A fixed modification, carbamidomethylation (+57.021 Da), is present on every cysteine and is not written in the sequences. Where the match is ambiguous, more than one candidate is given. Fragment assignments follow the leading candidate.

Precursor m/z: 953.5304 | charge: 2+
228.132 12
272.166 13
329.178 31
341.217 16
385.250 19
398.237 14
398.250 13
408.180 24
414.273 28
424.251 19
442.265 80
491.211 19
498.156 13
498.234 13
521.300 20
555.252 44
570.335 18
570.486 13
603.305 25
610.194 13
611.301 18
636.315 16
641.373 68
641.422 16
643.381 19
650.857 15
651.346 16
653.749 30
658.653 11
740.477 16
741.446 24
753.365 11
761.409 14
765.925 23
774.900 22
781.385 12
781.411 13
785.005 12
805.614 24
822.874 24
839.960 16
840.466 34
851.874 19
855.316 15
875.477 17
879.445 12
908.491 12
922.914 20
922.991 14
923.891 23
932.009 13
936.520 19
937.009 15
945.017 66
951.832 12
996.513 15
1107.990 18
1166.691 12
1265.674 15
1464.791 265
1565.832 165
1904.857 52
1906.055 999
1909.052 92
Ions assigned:
272.166: y2 +PR
385.250: y3 +I
570.335: y5 +GQ
641.373: y6 +A
1464.791: y15
1565.832: y16 +T
839.960: y17^2 +I
875.477: y18^2 +A
228.132: b3 +GVA
341.217: b4 +I
442.265: b5 +T
781.411: b9
996.513: b11 +NT
1265.674: b14 +GLV
774.900: y16-17^2
424.251: b5-18
521.300: b6-18
945.017: precursor-17^2
555.252: internal PQGGNT
Interpretation: GVAITPQGGNTGLVAGQIPR [probable]
Modified residues: none
Formula: C82H140N26O26
Calculated monoisotopic mass: 1905.0432 Da
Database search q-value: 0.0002
Source protein: FAD/FMN-containing dehydrogenase (CCNA_03500, A0A0H3CD86)
Position in protein: 67-86
Observed mass: 1905.046 Da
Cleavage: one end was not made by the enzyme

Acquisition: This one is from Caulobacter vibrioides NA1000. The sample: strain: NA1000; medium: PYE. Proteolytic enzyme: trypsin. Data were collected on timsTOF Pro.